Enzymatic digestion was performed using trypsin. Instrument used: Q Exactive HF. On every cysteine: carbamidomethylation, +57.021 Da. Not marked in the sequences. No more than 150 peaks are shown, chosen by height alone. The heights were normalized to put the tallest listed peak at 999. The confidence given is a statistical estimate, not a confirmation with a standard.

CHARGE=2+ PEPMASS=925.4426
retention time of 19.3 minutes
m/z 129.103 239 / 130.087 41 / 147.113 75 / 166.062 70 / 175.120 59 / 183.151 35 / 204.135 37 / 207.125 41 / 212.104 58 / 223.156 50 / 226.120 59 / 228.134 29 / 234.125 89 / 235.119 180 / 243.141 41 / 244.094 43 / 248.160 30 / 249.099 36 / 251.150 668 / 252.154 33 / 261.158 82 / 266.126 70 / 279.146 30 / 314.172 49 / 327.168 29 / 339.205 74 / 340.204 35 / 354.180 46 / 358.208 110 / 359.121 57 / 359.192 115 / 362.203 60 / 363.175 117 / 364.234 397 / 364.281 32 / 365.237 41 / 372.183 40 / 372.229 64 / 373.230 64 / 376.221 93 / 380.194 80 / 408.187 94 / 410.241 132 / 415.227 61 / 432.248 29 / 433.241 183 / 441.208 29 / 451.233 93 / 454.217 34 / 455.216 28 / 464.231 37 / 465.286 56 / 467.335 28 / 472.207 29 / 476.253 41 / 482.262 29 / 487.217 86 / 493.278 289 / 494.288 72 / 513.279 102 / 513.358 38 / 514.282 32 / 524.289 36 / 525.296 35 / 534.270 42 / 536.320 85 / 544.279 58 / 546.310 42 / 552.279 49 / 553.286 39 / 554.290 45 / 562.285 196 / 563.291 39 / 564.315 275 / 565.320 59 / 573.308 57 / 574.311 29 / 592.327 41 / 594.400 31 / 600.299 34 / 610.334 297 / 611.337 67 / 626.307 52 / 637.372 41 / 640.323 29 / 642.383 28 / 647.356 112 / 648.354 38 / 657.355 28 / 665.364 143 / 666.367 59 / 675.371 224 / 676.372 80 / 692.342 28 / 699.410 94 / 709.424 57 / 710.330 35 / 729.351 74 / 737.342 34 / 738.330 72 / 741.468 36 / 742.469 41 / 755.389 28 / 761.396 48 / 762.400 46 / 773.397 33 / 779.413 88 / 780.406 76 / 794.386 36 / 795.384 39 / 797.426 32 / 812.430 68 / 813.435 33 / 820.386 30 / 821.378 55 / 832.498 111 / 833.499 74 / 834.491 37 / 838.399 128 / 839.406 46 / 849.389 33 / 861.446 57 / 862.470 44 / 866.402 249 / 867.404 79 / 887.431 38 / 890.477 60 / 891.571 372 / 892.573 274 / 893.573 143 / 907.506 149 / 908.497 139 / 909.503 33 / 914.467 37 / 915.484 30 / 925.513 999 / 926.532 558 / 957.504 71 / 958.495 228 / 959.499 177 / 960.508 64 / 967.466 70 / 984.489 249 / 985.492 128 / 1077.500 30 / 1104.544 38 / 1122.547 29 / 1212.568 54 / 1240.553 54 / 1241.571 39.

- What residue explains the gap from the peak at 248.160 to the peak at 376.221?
  The observed gap, 128.061, agrees with the residue mass of glutamine (Q), 128.059.

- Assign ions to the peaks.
  y1 +K: 147.113
y2 +T: 248.160
y3 +Q: 376.221
y4 +H: 513.279
y5 +P: 610.334
y6 +Y: 773.397
y7 +N: 887.431
y8 +P: 984.489
b2 +KN: 243.141
b3 +E: 372.183
b4 +D: 487.217
b5 +L: 600.299
b6 +E: 729.351
b7 +H: 866.402
b9 +PN: 1077.500
b10 +Y: 1240.553
y1-H2O: 129.103
y1-NH3: 130.087
y3-H2O: 358.208
y3-NH3: 359.192
y5-H2O: 592.327
y6-H2O: 755.389
y8-NH3: 967.466
y9-H2O++: 552.279
y13-H2O++: 795.384
b2-NH3: 226.120
b3-H2O: 354.180
a10: 1212.568
NED internal: 359.121
PHQ internal: 363.175
LEH internal: 380.194
NEDL internal: 472.207
PNYPHQ internal: 737.342
y4 isotope: 514.282
y5 isotope: 611.337
b7 isotope: 867.404
y8 isotope: 985.492

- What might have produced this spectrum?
  KNEDLEHPNYPHQTK
Match probability: 0.99

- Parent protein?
  Efflux pump membrane transporter (acrB, B4EU69, Proteus mirabilis), residues 1038 to 1052.